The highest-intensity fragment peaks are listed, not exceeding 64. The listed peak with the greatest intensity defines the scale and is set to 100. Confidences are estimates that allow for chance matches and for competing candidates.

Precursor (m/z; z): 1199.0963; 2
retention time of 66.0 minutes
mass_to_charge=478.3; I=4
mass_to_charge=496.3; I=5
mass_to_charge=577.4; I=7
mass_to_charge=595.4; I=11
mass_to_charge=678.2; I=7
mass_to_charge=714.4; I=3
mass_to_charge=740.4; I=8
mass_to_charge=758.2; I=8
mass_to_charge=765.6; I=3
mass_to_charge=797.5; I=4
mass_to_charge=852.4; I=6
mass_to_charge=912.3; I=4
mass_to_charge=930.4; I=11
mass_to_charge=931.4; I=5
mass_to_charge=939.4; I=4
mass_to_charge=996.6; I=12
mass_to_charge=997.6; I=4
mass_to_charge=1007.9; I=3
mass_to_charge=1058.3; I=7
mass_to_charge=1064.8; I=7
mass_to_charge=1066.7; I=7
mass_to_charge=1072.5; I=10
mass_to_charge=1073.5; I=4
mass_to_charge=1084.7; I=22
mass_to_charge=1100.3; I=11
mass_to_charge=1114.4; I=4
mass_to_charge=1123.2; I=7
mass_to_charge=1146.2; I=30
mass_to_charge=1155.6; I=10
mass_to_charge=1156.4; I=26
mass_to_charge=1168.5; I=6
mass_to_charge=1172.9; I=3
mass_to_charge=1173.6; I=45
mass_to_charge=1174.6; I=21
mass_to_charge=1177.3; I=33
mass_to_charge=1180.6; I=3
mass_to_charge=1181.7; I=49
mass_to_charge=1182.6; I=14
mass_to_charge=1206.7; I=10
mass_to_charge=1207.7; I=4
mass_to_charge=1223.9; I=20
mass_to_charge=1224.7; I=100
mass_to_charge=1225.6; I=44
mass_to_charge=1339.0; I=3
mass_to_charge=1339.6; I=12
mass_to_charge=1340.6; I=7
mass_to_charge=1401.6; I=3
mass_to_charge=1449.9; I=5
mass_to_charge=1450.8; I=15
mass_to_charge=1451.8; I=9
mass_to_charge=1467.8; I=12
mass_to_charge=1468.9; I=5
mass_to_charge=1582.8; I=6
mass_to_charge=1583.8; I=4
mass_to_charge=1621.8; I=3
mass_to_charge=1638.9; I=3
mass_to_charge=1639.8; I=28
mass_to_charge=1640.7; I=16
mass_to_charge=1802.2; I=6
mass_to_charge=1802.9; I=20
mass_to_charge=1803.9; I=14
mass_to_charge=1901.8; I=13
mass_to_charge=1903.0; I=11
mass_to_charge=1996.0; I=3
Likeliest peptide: TPALIVYGDQDPMGSSSFQHLK(+6.02)
Match probability: 99%
Competing matches: none in contention
PTMs: a heavy SILAC label on K22; Intensity explained: 65%; Cleavages seen: 14 of 21; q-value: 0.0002; From protein: Putative protein-lysine deacylase ABHD14B (Abhd14b, Q8VCR7); Residues: 152-173; Organism: Mus musculus; Measured neutral mass: 2396.178 Da; Order not shown by the fragments: T1-P2, P12-M13, G14-S15, S17-L21
What each peak is:
mass_to_charge=478.3; I=4; ann=b5-H2O
mass_to_charge=496.3; I=5; ann=b5
mass_to_charge=577.4; I=7; ann=b6-H2O
mass_to_charge=595.4; I=11; ann=b6
mass_to_charge=678.2; I=7; ann=unassigned
mass_to_charge=714.4; I=3; ann=unassigned
mass_to_charge=740.4; I=8; ann=b7-H2O
mass_to_charge=758.2; I=8; ann=unassigned
mass_to_charge=765.6; I=3; ann=y6
mass_to_charge=797.5; I=4; ann=b8-H2O
mass_to_charge=852.4; I=6; ann=y7
mass_to_charge=912.3; I=4; ann=unassigned
mass_to_charge=930.4; I=11; ann=b9
mass_to_charge=931.4; I=5; ann=b9 isotope
mass_to_charge=939.4; I=4; ann=unassigned
mass_to_charge=996.6; I=12; ann=y9
mass_to_charge=997.6; I=4; ann=y9 isotope
mass_to_charge=1007.9; I=3; ann=y18++
mass_to_charge=1058.3; I=7; ann=unassigned
mass_to_charge=1064.8; I=7; ann=y19++
mass_to_charge=1066.7; I=7; ann=unassigned
mass_to_charge=1072.5; I=10; ann=unassigned
mass_to_charge=1073.5; I=4; ann=unassigned
mass_to_charge=1084.7; I=22; ann=unassigned
mass_to_charge=1100.3; I=11; ann=y20++
mass_to_charge=1114.4; I=4; ann=unassigned
mass_to_charge=1123.2; I=7; ann=b21++
mass_to_charge=1146.2; I=30; ann=unassigned
mass_to_charge=1155.6; I=10; ann=b11-H2O
mass_to_charge=1156.4; I=26; ann=unassigned
mass_to_charge=1168.5; I=6; ann=unassigned
mass_to_charge=1172.9; I=3; ann=unassigned
mass_to_charge=1173.6; I=45; ann=b11
mass_to_charge=1174.6; I=21; ann=b11 isotope
mass_to_charge=1177.3; I=33; ann=unassigned
mass_to_charge=1180.6; I=3; ann=unassigned
mass_to_charge=1181.7; I=49; ann=unassigned
mass_to_charge=1182.6; I=14; ann=unassigned
mass_to_charge=1206.7; I=10; ann=y11-H2O
mass_to_charge=1207.7; I=4; ann=y11-H2O isotope
mass_to_charge=1223.9; I=20; ann=unassigned
mass_to_charge=1224.7; I=100; ann=y11
mass_to_charge=1225.6; I=44; ann=y11 isotope
mass_to_charge=1339.0; I=3; ann=unassigned
mass_to_charge=1339.6; I=12; ann=y12
mass_to_charge=1340.6; I=7; ann=y12 isotope
mass_to_charge=1401.6; I=3; ann=b13
mass_to_charge=1449.9; I=5; ann=unassigned
mass_to_charge=1450.8; I=15; ann=y13-NH3
mass_to_charge=1451.8; I=9; ann=y13-NH3 isotope
mass_to_charge=1467.8; I=12; ann=y13
mass_to_charge=1468.9; I=5; ann=y13 isotope
mass_to_charge=1582.8; I=6; ann=y14
mass_to_charge=1583.8; I=4; ann=y14 isotope
mass_to_charge=1621.8; I=3; ann=y15-H2O
mass_to_charge=1638.9; I=3; ann=unassigned
mass_to_charge=1639.8; I=28; ann=y15
mass_to_charge=1640.7; I=16; ann=y15 isotope
mass_to_charge=1802.2; I=6; ann=unassigned
mass_to_charge=1802.9; I=20; ann=y16
mass_to_charge=1803.9; I=14; ann=y16 isotope
mass_to_charge=1901.8; I=13; ann=y17
mass_to_charge=1903.0; I=11; ann=y17 isotope
mass_to_charge=1996.0; I=3; ann=unassigned

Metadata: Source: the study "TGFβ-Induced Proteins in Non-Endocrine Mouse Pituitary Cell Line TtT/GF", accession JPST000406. The sample material stems from Mus musculus. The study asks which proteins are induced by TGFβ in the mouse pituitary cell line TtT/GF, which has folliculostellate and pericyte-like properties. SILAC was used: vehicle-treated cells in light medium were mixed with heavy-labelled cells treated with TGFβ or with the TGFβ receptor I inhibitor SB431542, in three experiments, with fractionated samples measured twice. Proteins were cut into peptides with trypsin. For these measurements the instrument was LTQ Orbitrap. Fragment masses are of low resolution, good to about 0.5 m/z.